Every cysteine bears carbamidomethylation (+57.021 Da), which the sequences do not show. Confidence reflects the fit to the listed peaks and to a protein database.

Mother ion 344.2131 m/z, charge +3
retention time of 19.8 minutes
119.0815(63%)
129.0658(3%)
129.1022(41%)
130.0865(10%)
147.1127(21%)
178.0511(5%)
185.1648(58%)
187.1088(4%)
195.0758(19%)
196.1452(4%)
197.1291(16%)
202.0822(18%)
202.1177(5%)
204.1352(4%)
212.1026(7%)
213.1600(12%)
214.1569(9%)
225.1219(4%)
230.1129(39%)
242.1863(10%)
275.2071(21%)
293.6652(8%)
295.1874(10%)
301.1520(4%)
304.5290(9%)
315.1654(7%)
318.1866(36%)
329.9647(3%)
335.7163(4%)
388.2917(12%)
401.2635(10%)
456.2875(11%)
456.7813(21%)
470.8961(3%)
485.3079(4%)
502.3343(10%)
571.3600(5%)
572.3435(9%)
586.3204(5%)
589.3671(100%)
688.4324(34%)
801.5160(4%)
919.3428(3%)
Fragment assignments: 147.1127: y1 +K | 275.2071: y2 +K | 388.2917: y3 +L | 502.3343: y4 +N | 589.3671: y5 +S | 295.1874: y5++ | 688.4324: y6 +V | 801.5160: y7 +L | 401.2635: y7++ | 230.1129: b2 +TQ | 129.1022: y1-H2O | 130.0865: y1-NH3 | 485.3079: y4-NH3 | 571.3600: y5-H2O | 572.3435: y5-NH3 | 335.7163: y6-H2O++ | 456.2875: y8-H2O++ | 456.7813: y8-NH3++ | 212.1026: b2-H2O | 202.1177: a2 | 185.1648: internal LV-CO | 187.1088: internal VS | 202.0822: internal SN | 213.1600: internal LV | 242.1863: internal LK | 301.1520: internal VSN | 315.1654: internal SNL
Proposed peptide: TQLVSNLKK (confidence 99%)
Formula: C45H83N13O14
Theoretical neutral mass: 1029.6182 Da
Error: -0.7 ppm
Observed mass: 1029.617 Da
Order taken from the database: T1-Q2

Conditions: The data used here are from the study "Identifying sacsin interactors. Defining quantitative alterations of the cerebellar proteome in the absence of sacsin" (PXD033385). Species in the dataset: Homo sapiens and Mus musculus. Conditions of this sample: strain: C57BL/6; material: cerebellum; genotype: wild type; extract: whole tissue lysate (8 M urea); method: Orbitrap Exploris 480. Protein cleavage by trypsin. Fragmentation was done with HCD.